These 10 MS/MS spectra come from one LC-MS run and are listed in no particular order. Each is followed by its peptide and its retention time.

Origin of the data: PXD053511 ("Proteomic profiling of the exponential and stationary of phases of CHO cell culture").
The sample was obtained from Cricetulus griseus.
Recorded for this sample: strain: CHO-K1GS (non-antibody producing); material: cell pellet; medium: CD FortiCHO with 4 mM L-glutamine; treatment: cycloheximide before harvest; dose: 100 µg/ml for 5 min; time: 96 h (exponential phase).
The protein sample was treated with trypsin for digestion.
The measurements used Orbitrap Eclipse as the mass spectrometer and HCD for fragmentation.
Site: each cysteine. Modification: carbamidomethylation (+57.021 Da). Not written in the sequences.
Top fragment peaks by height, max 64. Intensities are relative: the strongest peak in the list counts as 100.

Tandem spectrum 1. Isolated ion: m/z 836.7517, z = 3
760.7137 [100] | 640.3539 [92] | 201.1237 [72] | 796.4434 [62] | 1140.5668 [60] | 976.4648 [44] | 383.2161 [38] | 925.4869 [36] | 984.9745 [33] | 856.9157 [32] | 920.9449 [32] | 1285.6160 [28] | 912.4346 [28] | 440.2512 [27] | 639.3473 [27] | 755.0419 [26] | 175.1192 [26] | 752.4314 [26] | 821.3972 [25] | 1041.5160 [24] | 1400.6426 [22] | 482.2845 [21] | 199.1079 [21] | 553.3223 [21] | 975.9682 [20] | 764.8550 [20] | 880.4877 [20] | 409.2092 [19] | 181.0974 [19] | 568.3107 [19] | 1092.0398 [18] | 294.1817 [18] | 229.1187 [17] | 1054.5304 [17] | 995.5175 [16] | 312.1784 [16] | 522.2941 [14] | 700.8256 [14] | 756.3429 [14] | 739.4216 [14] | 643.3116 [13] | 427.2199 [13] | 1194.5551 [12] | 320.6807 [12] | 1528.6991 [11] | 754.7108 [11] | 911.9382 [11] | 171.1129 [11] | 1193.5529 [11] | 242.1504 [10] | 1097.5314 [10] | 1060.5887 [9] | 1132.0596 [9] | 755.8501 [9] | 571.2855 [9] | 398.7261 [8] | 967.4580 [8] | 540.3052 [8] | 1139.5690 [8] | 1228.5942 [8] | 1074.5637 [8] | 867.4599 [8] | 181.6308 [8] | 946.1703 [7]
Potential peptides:
1. DLPTLQQALQDGSSEEGVSAVAHR 0.99
Labelled peaks:
- 171.1129: internal AV
- 175.1192: y1
- 181.0974: internal PT-H2O
- 199.1079: internal PT
- 201.1237: a2
- 229.1187: b2
- 242.1504: internal LQ
- 312.1784: y2
- 320.6807: y6++
- 383.2161: y3
- 398.7261: y8++
- 409.2092: b4-H2O
- 427.2199: b4
- 440.2512: internal PTLQ
- 482.2845: y4
- 522.2941: b5-H2O
- 540.3052: b5
- 553.3223: y5
- 568.3107: internal PTLQQ
- 571.2855: y11++
- 639.3473: internal PTLQQA
- 640.3539: y6
- 643.3116: y13++
- 700.8256: y14++
- 739.4216: y7
- 755.8501: y15-H2O++
- 756.3429: y15-NH3++
- 760.7137: y22+++
- 764.8550: y15++
- 796.4434: y8
- 821.3972: y16++
- 856.9157: y17++
- 867.4599: b8
- 911.9382: y18-H2O++
- 912.4346: y18-NH3++
- 920.9449: y18++
- 925.4869: y9
- 975.9682: y19-H2O++
- 976.4648: y19-NH3++
- 984.9745: y19++
- 1041.5160: y20++
- 1054.5304: y10
- 1092.0398: y21++
- 1132.0596: y22-NH3++
- 1140.5668: y22++
- 1228.5942: y12
- 1285.6160: y13
- 1400.6426: y14
- 1528.6991: y15
Eluted at 80.5 min

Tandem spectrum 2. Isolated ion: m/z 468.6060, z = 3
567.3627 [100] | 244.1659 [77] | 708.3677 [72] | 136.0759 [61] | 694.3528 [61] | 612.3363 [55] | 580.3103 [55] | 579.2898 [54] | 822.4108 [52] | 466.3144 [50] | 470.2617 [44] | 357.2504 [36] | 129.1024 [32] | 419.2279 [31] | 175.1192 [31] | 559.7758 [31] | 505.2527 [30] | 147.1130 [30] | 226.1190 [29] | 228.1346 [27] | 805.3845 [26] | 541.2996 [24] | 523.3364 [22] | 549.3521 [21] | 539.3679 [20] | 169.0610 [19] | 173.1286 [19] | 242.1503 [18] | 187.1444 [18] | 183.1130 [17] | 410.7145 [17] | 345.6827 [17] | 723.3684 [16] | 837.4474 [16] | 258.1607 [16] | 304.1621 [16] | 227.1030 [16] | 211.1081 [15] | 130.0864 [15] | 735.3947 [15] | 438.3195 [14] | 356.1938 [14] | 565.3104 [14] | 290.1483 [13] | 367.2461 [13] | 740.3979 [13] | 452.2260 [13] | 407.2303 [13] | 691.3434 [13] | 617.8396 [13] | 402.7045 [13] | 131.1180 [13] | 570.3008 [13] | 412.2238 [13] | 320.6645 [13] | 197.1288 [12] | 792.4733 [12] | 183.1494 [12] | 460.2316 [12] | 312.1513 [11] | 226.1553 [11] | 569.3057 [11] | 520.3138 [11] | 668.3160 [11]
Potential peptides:
1. RPLVTPQAAPEPK 0.99
Labelled peaks:
- 129.1024: y1-H2O
- 130.0864: y1-NH3
- 147.1130: y1
- 175.1192: b3-H2O++
- 226.1553: y2-H2O
- 244.1659: y2
- 367.2461: b3
- 410.7145: y8-NH3++
- 419.2279: y8++
- 438.3195: a4
- 466.3144: b4
- 470.2617: y4
- 539.3679: a5
- 541.2996: y5
- 549.3521: b5-H2O
- 567.3627: b5
- 612.3363: y6
- 723.3684: y7-NH3
- 740.3979: y7
- 792.4733: b7
- 837.4474: y8
Eluted at 29.6 min

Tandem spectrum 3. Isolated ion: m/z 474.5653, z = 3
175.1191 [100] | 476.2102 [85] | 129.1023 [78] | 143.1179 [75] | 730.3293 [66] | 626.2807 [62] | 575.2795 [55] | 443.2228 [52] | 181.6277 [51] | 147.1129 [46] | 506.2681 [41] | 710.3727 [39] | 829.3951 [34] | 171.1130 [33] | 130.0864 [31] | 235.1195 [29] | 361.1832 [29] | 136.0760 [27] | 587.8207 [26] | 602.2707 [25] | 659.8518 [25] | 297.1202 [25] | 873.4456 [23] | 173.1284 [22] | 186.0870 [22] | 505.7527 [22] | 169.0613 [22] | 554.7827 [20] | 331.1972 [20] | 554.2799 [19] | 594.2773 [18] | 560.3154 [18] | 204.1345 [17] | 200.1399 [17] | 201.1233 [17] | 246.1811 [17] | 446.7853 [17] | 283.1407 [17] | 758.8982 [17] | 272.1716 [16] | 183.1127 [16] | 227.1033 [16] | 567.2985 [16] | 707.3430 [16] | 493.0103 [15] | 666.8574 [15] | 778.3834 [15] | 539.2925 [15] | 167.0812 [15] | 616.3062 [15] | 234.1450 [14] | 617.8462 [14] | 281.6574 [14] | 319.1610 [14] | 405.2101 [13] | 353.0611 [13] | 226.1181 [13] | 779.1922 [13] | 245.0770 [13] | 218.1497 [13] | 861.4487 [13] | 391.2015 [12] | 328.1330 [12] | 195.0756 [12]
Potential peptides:
1. EGQPHAQVVDADR 0.99
Labelled peaks:
- 169.0613: b2-H2O
- 175.1191: y1
- 283.1407: internal GQP
- 297.1202: b3-H2O
- 361.1832: y3
- 476.2102: y4
- 505.7527: y9++
- 554.2799: y10++
- 554.7827: y10++ M+1
- 575.2795: y5
- 602.2707: b6-H2O
- 730.3293: b7-H2O
- 829.3951: b8-H2O
- 873.4456: y8
Eluted at 19.3 min

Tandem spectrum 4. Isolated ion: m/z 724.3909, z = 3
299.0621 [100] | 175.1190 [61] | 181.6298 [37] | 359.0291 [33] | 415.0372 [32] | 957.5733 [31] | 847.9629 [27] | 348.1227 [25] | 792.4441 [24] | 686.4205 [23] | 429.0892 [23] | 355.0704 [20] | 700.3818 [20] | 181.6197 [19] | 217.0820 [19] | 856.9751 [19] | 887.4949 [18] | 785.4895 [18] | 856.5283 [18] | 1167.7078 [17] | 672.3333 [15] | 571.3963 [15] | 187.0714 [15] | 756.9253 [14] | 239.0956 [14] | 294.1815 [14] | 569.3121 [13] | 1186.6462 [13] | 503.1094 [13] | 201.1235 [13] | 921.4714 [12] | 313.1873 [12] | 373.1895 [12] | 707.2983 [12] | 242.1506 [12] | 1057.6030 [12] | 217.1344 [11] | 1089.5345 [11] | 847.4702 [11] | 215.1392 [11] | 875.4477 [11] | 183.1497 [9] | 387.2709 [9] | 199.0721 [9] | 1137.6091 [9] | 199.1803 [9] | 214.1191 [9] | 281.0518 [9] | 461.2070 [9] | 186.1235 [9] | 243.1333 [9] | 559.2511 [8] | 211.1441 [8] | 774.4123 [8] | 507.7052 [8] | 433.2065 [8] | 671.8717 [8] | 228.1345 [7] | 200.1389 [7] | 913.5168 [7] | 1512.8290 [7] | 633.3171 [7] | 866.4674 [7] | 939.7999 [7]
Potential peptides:
1. DAPFQLATCPLTAVDALVLR 0.99
Labelled peaks:
- 175.1190: y1
- 187.0714: b2
- 313.1873: internal QLA
- 373.1895: internal PFQ
- 387.2709: y3
- 559.2511: b5
- 571.3963: y5
- 672.3333: b6
- 686.4205: y6
- 785.4895: y7
- 856.5283: y8
- 957.5733: y9
- 1167.7078: y11
Looks chimeric with: TDMIQALGGVEGILEHTLFK, 3+, precursor 724.72. Ions: b2 217.0820, y2 294.1815, b3 348.1227, b4 461.2070, y6 774.4123, y7 887.4949, y9 1057.6030, y10 1186.6462
Eluted at 119.9 min

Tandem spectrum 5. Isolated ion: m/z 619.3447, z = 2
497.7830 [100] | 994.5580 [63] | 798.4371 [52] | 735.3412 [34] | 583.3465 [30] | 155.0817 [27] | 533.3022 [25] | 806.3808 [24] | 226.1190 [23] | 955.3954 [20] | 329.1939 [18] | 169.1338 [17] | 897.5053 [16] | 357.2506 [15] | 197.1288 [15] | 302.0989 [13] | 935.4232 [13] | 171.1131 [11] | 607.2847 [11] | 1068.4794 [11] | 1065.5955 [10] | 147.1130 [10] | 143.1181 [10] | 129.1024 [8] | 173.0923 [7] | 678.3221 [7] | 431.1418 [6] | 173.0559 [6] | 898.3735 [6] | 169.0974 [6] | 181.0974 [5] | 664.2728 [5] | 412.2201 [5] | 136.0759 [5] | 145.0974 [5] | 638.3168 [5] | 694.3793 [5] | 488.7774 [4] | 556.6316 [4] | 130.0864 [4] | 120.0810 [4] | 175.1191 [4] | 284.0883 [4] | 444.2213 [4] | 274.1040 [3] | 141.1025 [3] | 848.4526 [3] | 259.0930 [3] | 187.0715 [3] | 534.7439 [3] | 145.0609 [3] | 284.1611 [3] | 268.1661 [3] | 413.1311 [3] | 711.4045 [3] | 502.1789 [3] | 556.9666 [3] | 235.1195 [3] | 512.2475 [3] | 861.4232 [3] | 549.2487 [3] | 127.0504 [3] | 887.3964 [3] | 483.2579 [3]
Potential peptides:
1. ATAPVSQPEPIK 0.99
Labelled peaks:
- 129.1024: y1-H2O
- 130.0864: y1-NH3
- 141.1025: internal AP-CO
- 145.0974: a2
- 147.1130: y1
- 155.0817: b2-H2O
- 169.0974: internal AP
- 169.1338: internal PV-CO
- 173.0923: b2
- 197.1288: internal PV
- 226.1190: b3-H2O
- 268.1661: internal APV
- 284.1611: internal PVS
- 357.2506: y3
- 412.2201: internal PVSQ
- 488.7774: y9-H2O++
- 497.7830: y9++
- 533.3022: y10++
- 583.3465: y5
- 638.3168: b7-NH3
- 694.3793: y6-NH3
- 711.4045: y6
- 798.4371: y7
- 897.5053: y8
- 994.5580: y9
- 1065.5955: y10
Eluted at 33.4 min

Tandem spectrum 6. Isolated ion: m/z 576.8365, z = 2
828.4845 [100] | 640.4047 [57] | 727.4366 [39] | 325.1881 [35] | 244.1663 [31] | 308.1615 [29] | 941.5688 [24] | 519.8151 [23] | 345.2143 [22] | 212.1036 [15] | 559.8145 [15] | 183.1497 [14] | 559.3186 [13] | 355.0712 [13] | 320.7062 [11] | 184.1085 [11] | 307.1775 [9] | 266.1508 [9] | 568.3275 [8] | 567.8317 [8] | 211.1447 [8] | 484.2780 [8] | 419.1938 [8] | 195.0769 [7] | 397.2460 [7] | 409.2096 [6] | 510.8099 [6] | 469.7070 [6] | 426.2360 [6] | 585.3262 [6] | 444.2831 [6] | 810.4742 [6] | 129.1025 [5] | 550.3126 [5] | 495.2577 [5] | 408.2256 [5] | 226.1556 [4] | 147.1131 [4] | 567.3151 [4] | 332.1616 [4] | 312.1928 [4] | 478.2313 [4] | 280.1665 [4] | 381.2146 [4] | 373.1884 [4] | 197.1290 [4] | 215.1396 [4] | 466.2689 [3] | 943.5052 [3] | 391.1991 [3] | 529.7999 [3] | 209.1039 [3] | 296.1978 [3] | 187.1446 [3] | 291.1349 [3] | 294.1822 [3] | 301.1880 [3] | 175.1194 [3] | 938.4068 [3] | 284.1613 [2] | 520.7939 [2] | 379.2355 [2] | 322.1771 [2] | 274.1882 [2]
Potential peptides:
1. NPITSPVVTPK 0.99
Labelled peaks:
- 129.1025: y1-H2O
- 147.1131: y1
- 183.1497: internal PI-CO
- 184.1085: a2
- 187.1446: internal IT-CO
- 195.0769: b2-NH3
- 197.1290: internal PV
- 211.1447: internal PI
- 212.1036: b2
- 215.1396: internal IT
- 226.1556: y2-H2O
- 244.1663: y2
- 266.1508: internal SPV-H2O
- 284.1613: internal SPV
- 296.1978: internal PVV
- 307.1775: b3-H2O
- 308.1615: b3-NH3
- 312.1928: y6-NH3++
- 320.7062: y6++
- 325.1881: b3
- 345.2143: y3
- 397.2460: internal PVVT
- 408.2256: b4-H2O
- 409.2096: b4-NH3
- 426.2360: b4
- 444.2831: y4
- 495.2577: b5-H2O
- 510.8099: y10-H2O++
- 519.8151: y10++
- 567.8317: p-H2O++
- 568.3275: p-NH3++
- 640.4047: y6
- 727.4366: y7
- 810.4742: y8-H2O
- 828.4845: y8
- 941.5688: y9
Eluted at 43.0 min

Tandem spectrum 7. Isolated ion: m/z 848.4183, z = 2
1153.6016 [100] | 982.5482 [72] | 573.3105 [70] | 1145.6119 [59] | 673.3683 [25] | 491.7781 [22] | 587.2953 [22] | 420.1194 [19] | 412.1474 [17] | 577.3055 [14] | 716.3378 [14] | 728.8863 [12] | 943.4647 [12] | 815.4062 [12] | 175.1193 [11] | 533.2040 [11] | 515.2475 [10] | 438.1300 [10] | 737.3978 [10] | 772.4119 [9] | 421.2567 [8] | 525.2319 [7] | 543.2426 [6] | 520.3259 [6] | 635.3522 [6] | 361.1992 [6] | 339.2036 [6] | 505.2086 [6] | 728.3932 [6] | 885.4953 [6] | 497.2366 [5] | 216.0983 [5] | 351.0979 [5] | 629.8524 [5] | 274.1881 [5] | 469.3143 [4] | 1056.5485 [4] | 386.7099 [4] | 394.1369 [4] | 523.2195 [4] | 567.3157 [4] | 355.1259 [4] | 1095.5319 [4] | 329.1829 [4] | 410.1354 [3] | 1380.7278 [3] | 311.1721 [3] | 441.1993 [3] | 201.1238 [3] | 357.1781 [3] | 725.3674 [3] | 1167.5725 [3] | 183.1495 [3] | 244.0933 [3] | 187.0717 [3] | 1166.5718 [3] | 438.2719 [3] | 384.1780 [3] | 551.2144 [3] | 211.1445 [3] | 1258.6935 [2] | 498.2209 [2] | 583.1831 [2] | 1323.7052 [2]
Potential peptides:
1. EGEGGLPLQVEPEWR 0.90
Labelled peaks:
- 175.1193: y1
- 187.0717: b2
- 244.0933: internal GEG
- 339.2036: internal PLQ
- 355.1259: b4-H2O
- 357.1781: internal QVE
- 361.1992: y2
- 412.1474: b5-H2O
- 438.2719: internal PLQV
- 515.2475: a6
- 525.2319: b6-H2O
- 543.2426: b6
- 567.3157: internal PLQVE
- 577.3055: y9++
- 587.2953: y4
- 716.3378: y5
- 815.4062: y6
- 943.4647: y7
- 1056.5485: y8
- 1153.6016: y9
- 1323.7052: y11
- 1380.7278: y12
Eluted at 80.1 min

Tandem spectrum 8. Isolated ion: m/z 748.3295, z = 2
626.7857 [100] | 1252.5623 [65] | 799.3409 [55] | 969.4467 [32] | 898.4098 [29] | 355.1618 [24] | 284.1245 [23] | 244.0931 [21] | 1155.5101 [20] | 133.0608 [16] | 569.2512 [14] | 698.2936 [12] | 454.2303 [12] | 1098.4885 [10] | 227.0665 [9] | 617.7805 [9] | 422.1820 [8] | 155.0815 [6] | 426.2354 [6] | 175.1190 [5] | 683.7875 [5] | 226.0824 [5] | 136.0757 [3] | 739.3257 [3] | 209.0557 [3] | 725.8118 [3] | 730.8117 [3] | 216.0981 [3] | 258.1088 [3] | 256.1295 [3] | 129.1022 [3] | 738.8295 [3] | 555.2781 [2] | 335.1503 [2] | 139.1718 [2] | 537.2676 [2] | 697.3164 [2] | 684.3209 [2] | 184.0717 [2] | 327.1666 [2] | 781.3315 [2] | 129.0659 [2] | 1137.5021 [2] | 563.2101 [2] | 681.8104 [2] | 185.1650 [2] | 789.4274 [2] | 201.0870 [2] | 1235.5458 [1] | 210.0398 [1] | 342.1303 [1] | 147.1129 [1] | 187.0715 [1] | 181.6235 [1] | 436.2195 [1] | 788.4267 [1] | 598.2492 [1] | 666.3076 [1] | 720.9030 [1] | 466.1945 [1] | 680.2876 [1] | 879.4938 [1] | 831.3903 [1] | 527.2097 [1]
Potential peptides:
1. DQPGEAVTEFSCR 0.99
Labelled peaks:
- 155.0815: internal PG
- 175.1190: y1
- 187.0715: internal GE
- 201.0870: internal EA
- 216.0981: a2
- 226.0824: b2-H2O
- 227.0665: b2-NH3
- 244.0931: b2
- 258.1088: internal GEA
- 284.1245: internal PGE
- 335.1503: y2
- 355.1618: internal PGEA
- 422.1820: y3
- 454.2303: internal PGEAV
- 527.2097: b5
- 555.2781: internal PGEAVT
- 569.2512: y4
- 598.2492: b6
- 617.7805: y11-H2O++
- 626.7857: y11++
- 680.2876: b7-NH3
- 681.8104: y12-H2O++
- 697.3164: b7
- 698.2936: y5
- 739.3257: p-H2O++
- 781.3315: b8-NH3
- 799.3409: y6
- 898.4098: y7
- 969.4467: y8
- 1098.4885: y9
- 1137.5021: y10-H2O
- 1155.5101: y10
- 1235.5458: y11-NH3
- 1252.5623: y11
Eluted at 52.3 min

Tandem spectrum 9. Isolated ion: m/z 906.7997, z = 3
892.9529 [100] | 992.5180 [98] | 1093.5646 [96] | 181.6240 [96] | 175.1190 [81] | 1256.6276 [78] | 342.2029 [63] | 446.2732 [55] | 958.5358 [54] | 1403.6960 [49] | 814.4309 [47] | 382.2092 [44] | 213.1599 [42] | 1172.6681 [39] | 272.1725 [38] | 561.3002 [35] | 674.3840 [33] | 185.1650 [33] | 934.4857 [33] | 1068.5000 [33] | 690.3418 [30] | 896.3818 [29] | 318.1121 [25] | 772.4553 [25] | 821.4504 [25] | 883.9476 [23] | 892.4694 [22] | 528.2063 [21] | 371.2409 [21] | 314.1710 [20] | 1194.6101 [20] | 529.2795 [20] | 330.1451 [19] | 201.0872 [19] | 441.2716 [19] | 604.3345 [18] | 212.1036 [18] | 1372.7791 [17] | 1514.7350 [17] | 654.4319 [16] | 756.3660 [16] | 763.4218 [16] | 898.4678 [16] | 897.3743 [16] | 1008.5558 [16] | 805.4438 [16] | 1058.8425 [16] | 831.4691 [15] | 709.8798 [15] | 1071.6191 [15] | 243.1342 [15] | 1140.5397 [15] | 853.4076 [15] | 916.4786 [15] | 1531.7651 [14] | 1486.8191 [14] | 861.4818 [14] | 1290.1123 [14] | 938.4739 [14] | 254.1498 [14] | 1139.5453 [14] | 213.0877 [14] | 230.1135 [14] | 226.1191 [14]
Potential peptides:
1. VLEVYTTQPGVQFYTGNFLDGTLR 0.99
Labelled peaks:
- 175.1190: y1
- 185.1650: a2
- 212.1036: internal TQ-H2O
- 213.1599: b2
- 226.1191: internal QP
- 230.1135: internal TQ
- 243.1342: internal LE
- 254.1498: internal PGV
- 342.2029: b3
- 371.2409: y3-H2O
- 382.2092: internal QPGV
- 441.2716: b4
- 446.2732: y4
- 529.2795: internal PGVQF
- 561.3002: y5
- 604.3345: b5
- 674.3840: y6
- 821.4504: y7
- 883.9476: y16-H2O++
- 892.9529: y16++
- 916.4786: b8-H2O
- 934.4857: b8
- 992.5180: y9
- 1093.5646: y10
- 1256.6276: y11
- 1403.6960: y12
- 1514.7350: y13-NH3
- 1531.7651: y13
Eluted at 107.1 min

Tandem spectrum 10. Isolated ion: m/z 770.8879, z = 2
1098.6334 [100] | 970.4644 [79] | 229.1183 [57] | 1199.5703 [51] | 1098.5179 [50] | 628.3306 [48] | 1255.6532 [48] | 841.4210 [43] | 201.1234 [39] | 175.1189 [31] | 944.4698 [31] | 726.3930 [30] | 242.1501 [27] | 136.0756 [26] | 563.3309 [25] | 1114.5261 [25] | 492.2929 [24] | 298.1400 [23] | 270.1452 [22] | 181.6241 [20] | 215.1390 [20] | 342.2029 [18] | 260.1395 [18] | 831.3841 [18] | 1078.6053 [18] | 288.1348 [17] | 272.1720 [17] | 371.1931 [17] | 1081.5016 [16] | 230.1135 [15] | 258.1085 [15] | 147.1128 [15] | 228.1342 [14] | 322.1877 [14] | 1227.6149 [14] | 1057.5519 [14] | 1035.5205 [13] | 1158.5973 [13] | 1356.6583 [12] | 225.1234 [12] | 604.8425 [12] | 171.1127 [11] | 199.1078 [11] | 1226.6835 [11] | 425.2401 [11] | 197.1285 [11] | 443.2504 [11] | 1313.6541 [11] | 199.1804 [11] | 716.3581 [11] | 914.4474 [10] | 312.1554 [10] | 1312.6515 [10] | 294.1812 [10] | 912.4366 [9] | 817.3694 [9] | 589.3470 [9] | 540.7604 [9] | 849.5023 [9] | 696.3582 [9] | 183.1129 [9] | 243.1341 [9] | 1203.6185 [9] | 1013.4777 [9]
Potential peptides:
1. IDLTQEDYAGLFR 0.99
Labelled peaks:
- 136.0756: imm Y
- 171.1127: internal GL
- 175.1189: y1
- 197.1285: internal LT-H2O
- 201.1234: a2
- 215.1390: internal LT
- 229.1183: b2
- 230.1135: internal TQ
- 242.1501: internal AGL
- 258.1085: internal QE
- 322.1877: y2
- 342.2029: b3
- 425.2401: b4-H2O
- 443.2504: b4
- 492.2929: y4
- 540.7604: y9-H2O++
- 563.3309: y5
- 726.3930: y6
- 841.4210: y7
- 970.4644: y8
- 1081.5016: y9-NH3
- 1098.5179: y9
- 1199.5703: y10
- 1312.6515: y11
- 1313.6541: y11 M+1
Eluted at 88.3 min